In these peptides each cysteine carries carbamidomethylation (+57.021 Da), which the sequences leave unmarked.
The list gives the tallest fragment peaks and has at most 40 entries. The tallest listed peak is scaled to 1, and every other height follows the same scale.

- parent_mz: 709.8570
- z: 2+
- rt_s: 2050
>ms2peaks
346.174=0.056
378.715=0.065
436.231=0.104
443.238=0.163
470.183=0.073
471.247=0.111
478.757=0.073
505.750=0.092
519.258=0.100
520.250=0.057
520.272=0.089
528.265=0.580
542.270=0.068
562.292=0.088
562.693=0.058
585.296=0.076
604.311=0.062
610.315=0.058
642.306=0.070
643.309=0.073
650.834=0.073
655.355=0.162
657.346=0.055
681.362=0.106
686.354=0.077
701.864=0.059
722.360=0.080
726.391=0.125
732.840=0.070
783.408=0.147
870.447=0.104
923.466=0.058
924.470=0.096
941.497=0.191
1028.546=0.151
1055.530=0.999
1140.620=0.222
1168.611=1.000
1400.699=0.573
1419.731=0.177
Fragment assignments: 542.270 [b5]; 655.355 [b6]; 726.391 [b7]; 783.408 [b8]; 870.447 [b9]; 941.497 [b10]; 471.247 [b10(2+)]; 1055.530 [b11]; 528.265 [b11(2+)]; 1168.611 [b12]; 346.174 [y3-H2O]; 923.466 [b10-H2O]; 519.258 [b11-H2O(2+)]; 1140.620 [a12]
Interpretation: YGLHAIAGSANIMT (0.99)
Modified residues: none | Formula: C62H99N17O19S | Calculated monoisotopic mass: 1417.7024 Da | Precursor mass error: -2.1 ppm | Source protein: TonB-dependent receptor (CCNA_01859, A0A0H3C8C8) | Location: 155-168 | Peptide ends: one end was not made by the enzyme | Stretches of unproven order: Y1-A5, M13-T14

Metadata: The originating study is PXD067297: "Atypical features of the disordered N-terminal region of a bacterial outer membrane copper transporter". Organism(s): Caulobacter vibrioides NA1000. The proteins underwent trypsin digestion. Measured on timsTOF Pro.